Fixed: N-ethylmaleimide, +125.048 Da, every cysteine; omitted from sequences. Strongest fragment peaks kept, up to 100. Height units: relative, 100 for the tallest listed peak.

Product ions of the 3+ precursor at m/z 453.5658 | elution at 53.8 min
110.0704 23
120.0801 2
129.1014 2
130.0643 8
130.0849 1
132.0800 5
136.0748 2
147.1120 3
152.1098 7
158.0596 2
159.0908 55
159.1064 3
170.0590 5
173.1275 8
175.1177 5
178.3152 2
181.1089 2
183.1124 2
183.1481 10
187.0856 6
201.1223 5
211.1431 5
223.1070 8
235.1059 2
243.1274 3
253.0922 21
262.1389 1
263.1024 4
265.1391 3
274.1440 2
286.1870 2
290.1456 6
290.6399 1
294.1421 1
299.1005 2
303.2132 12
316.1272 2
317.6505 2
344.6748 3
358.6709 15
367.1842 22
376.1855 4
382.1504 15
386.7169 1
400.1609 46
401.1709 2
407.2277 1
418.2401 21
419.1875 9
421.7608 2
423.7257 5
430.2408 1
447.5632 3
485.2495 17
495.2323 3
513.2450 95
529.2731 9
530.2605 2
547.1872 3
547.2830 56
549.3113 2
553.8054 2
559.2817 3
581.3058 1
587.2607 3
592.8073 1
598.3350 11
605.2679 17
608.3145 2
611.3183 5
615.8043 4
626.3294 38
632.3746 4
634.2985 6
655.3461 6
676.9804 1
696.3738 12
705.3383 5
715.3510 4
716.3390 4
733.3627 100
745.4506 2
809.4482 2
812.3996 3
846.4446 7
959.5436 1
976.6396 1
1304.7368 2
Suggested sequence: HDFLIWEDRK (prob. 0.99)
PTMs: none | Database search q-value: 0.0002 | Residues whose order the peaks leave open: none
Explained peaks:
- y5, 733.3627
- b4, 513.2450
- y4, 547.2830
- imm W, 159.0908
- b3, 400.1609
- b5, 626.3294
- imm H, 110.0704
- y5^2+, 367.1842
- y3, 418.2401
- b2, 253.0922
- a4, 485.2495
- b3-H2O, 382.1504
- y5-NH3^2+, 358.6709
- y2, 303.2132
- a5, 598.3350
- y4-H2O, 529.2731
- y6, 846.4446
- y2^2+, 152.1098
- y9^2+, 611.3183
- y6^2+, 423.7257
- internal DFL, 376.1855
- y5-H2O, 715.3510
- internal DF, 263.1024
- y5-NH3, 716.3390
- b4-H2O, 495.2323
- b6, 812.3996
- y1, 147.1120
- p-H2O^3+, 447.5632
- y4-H2O^2+, 265.1391
- y1-H2O, 129.1014
- internal DF-CO, 235.1059
- imm F, 120.0801
- internal WE, 316.1272
- y4^2+, 274.1440
- b5-H2O, 608.3145
- y2-NH3, 286.1870
- y4-NH3, 530.2605
- y8^2+, 553.8054
- y1-NH3, 130.0849

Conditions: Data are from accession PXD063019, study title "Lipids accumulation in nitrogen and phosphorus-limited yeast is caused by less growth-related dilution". Organisms in this study: Yarrowia lipolytica and Rhodotorula toruloides. Recorded for this sample: strain: IFO0880; material: cells; method: label-free data-dependent acquisition, Orbitrap Fusion Lumos. Proteolytic enzyme: trypsin. Fragmentation | HCD.